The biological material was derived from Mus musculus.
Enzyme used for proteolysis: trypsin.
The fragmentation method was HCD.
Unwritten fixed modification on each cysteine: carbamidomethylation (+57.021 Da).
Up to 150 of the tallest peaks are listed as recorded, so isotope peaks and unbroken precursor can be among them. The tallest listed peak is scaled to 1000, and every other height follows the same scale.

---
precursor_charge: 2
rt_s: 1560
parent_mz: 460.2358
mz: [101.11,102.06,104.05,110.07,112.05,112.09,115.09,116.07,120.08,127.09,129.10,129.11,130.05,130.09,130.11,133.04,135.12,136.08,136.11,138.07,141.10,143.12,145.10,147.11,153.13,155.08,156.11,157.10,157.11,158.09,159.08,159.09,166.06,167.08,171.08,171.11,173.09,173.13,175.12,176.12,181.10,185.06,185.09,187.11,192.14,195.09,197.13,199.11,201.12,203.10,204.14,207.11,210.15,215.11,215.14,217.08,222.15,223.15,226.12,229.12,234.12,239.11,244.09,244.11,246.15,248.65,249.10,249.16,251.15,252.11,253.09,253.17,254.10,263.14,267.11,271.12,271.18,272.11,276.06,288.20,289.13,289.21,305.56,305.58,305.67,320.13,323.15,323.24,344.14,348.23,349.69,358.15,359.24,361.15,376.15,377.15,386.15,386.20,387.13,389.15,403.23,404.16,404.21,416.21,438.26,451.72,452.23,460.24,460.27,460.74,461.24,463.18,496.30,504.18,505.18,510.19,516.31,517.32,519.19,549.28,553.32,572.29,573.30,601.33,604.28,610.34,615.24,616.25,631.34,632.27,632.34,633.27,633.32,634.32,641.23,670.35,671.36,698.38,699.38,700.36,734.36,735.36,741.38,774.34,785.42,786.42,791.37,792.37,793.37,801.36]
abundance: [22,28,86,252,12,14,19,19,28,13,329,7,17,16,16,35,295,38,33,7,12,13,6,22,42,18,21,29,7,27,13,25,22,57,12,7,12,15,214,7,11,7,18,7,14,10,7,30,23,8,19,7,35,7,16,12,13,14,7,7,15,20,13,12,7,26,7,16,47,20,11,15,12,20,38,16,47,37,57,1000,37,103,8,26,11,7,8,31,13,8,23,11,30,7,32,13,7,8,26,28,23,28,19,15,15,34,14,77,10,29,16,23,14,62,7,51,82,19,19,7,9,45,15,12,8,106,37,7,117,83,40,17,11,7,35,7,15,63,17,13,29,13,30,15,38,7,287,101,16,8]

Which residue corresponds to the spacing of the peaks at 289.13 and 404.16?
It works out to 115.03, which fits aspartate (D) (residue mass 115.03).

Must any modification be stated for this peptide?
No modification to report.

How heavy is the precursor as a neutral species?
By the relation M = (m/z − 1.00728) × 2, M is 918.457 Da.

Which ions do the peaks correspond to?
[(101.11, "a1"), (112.09, "immonium R-17"), (133.04, "immonium C(cam)"), (157.11, "y1-18"), (158.09, "y1-17"), (175.12, "y1"), (176.12, "y1 iso1"), (201.12, "DI-28 internal"), (229.12, "DI internal"), (271.12, "b2-18"), (271.18, "y2-17"), (272.11, "b2-17"), (276.06, "CD internal"), (288.20, "y2"), (289.13, "b2"), (289.21, "y2 iso1"), (344.14, "DID internal"), (386.15, "b3-18"), (386.20, "y3-17"), (387.13, "b3-17"), (389.15, "CDI internal"), (403.23, "y3"), (404.16, "b3"), (451.72, "p-17^2"), (452.23, "p-17^2 iso1"), (460.24, "p^2"), (460.74, "p^2 iso1"), (461.24, "p^2 iso2"), (504.18, "CDID internal"), (505.18, "CDID internal iso1"), (516.31, "y4"), (517.32, "y4 iso1"), (604.28, "a5"), (615.24, "b5-17"), (616.25, "b5-17 iso1"), (631.34, "y5"), (632.27, "b5"), (632.34, "y5 iso1"), (633.27, "b5 iso1"), (774.34, "y6-17"), (791.37, "y6"), (792.37, "y6 iso1"), (793.37, "y6 iso2")]

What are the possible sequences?
KCDIDIR (99%)

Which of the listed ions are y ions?
y1, y2, y3, y4, y5 and y6.

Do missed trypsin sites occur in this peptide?
Yes; the enzyme missed 1, after K1.

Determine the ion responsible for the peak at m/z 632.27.
m/z 632.27 = b5; the first 5 residues (KCDID), charge 1+.

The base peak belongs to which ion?
At m/z 288.20: y2, corresponding to the last 2 residues (IR), charge 1+.